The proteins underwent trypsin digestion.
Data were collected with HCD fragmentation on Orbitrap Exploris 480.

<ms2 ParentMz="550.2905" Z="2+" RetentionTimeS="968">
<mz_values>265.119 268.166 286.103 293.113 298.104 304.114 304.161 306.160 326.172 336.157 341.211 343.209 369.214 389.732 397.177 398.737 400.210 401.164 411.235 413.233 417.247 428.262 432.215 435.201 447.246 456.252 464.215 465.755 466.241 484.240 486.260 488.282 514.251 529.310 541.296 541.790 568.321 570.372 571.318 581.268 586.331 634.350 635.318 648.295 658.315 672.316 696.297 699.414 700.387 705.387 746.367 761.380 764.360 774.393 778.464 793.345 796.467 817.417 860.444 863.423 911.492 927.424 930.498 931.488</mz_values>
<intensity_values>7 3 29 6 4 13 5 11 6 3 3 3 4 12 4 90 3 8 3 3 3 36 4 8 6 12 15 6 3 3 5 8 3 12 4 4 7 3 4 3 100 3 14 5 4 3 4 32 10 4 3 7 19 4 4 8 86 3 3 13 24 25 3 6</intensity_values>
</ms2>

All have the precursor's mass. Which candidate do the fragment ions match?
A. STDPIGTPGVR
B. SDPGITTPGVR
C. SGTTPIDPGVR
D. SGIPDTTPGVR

The answer is STDPIGTPGVR, option A. Matched fragment ions of the b and y series: 12 for A, 3 for B, 2 for C and 3 for D.

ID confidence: 99%
Fragment annotation: 268.166 internal PIG; 286.103 b3-H2O; 304.114 b3; 326.172 internal DPI; 369.214 internal PIGT; 389.732 y8-H2O²⁺; 398.737 y8²⁺; 401.164 b4; 411.235 y4-NH3; 428.262 y4; 447.246 y9-H2O²⁺; 456.252 y9²⁺; 514.251 b5; 529.310 y5; 568.321 y6-H2O; 586.331 y6; 672.316 b7; 699.414 y7; 778.464 y8-H2O; 796.467 y8; 911.492 y9
Likely interfering peptide: TAYEM(+15.99)ALER (2+), giving 304.161 y2; 336.157 b3; 417.247 y3; 488.282 y4; 635.318 y5; 764.360 y6; 927.424 y7